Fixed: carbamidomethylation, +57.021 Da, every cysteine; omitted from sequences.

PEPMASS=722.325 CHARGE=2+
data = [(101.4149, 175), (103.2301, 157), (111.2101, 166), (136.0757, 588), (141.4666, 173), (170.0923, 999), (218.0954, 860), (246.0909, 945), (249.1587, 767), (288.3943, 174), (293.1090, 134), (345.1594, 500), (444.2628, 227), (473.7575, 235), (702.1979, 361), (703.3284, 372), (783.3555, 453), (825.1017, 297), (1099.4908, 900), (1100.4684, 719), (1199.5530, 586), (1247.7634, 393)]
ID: NMVSTQTEYENK - 0.90
Explained intensity: 42% | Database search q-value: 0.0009 | Protein match: AT22944p (tous, Q8IHA3) | Residues the ladder does not order: N1-M2, S4-Q6, T7-K12
Labelled peaks: 783.36 [y6], 1099.49 [y9], 246.09 [b2], 345.16 [b3], 218.10 [a2], 136.08 [immonium Y]

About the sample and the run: Sample from Drosophila melanogaster. Conditions of this sample: strain: w1118; material: sperm from seminal vesicles; time: 7 days old; medium: cornmeal medium. Enzyme: trypsin. Analysis was carried out on Q Exactive.